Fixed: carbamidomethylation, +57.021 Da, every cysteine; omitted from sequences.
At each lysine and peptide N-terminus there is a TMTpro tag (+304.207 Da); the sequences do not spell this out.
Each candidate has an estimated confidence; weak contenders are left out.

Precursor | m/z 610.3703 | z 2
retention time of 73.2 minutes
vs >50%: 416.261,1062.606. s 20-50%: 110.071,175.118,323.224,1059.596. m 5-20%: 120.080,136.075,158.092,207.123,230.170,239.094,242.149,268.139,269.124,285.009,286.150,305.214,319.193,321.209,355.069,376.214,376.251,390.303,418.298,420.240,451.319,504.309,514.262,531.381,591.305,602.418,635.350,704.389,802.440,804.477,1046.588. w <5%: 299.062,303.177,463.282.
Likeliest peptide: ILASDLQR
Probability correct: 0.90
Could also be: LLASDLQR, probability 0.05
These differ only by I and L, which have the same mass.
PTMs: only the fixed ones | Elemental formula: C47[13C]7H95N13[15N]2O16 | Explained intensity: 36% | Bond coverage: 6 of 7 | Residues whose order the peaks leave open: S4-D5
Interpreted peaks (first sequence):
158.09 y1-NH3
175.12 y1
286.15 y2-NH3
303.18 y2
305.21 tag ion
390.30 a1
416.26 y3
418.30 b1
514.26 y4-NH3
531.38 b2
602.42 b3
802.44 y7
804.48 b5

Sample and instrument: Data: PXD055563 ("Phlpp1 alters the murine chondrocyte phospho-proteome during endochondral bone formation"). This sample is of Mus musculus origin. Experimental condition: material: chondrocytes; extract: total protein (unenriched); fraction: 09. For digestion, trypsin was used. Spectra from Orbitrap Fusion Lumos.